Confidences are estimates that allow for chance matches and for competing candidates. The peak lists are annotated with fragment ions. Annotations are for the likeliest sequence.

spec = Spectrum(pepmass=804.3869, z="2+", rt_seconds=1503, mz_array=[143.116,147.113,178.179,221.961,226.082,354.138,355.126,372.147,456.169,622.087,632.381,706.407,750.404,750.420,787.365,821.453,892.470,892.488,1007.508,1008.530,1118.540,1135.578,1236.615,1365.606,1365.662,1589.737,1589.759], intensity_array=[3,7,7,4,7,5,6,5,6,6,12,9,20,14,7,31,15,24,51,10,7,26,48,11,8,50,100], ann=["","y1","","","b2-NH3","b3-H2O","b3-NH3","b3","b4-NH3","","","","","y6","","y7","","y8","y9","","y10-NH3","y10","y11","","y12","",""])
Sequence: QNETQDAAYQQALK (99%)
Mods: none | Chemical formula: C67H106N20O26 | Error: +0.3 ppm | Explained intensity: 49% | Source protein: SD19268p (Dmel\CG8778, A1Z934) | Position in protein: 220-233 | Organism: Drosophila melanogaster | Order taken from the database: Q1-N2, Y9-L13

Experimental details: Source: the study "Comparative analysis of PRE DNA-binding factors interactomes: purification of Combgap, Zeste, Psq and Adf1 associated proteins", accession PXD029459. Taxon: Drosophila melanogaster. S2 nuclear extract immunoprecipitated with antibody-coupled protein A Sepharose, SDS elution, TCA precipitation, SDC reduction/alkylation, trypsin digestion, SDB-RPS StageTip cleanup; nanoLC C18 reverse phase, Orbitrap Fusion Lumos, DDA with HCD. Recorded for this sample: strain: S2 cells; material: nuclear extract; extract: immunoprecipitation eluate. Enzyme: trypsin. Instrument used: Orbitrap Fusion Lumos.